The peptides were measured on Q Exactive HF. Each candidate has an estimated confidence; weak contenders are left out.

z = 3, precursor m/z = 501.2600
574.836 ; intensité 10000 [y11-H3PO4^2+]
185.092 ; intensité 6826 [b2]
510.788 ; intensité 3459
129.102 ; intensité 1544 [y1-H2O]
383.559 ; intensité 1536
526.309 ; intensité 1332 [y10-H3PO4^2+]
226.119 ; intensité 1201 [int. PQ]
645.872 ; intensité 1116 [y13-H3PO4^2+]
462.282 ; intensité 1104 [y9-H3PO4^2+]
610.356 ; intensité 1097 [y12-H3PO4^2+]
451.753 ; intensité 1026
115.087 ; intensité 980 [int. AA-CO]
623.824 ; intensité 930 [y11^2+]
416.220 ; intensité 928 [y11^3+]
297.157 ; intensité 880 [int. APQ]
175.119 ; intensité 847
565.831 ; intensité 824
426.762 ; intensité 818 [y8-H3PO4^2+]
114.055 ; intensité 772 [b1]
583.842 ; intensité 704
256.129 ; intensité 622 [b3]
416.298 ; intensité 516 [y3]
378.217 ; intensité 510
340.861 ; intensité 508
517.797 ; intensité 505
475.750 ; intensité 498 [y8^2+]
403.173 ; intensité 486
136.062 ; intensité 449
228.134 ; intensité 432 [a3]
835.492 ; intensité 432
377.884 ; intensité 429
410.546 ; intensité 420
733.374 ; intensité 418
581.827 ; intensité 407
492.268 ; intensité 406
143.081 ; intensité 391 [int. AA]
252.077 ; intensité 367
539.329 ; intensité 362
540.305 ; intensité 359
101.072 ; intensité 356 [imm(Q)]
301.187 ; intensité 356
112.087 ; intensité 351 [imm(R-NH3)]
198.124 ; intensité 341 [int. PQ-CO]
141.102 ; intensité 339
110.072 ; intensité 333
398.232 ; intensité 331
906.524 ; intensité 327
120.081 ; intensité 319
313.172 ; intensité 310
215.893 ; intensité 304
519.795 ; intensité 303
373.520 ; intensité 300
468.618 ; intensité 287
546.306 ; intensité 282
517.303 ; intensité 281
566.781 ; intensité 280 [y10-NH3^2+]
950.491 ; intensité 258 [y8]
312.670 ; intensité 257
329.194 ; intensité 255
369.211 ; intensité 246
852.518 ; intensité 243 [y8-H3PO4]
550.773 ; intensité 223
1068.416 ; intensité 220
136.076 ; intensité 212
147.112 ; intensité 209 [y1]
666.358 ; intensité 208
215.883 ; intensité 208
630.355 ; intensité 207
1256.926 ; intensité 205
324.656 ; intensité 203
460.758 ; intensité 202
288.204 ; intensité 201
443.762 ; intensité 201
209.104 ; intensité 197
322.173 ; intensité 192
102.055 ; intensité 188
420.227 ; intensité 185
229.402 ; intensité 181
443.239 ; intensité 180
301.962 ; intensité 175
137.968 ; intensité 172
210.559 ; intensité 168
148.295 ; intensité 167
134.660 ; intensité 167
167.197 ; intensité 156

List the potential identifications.
[Acetyl]-AAAPQAPGRGS[Phospho]LRK - almost certain, 99%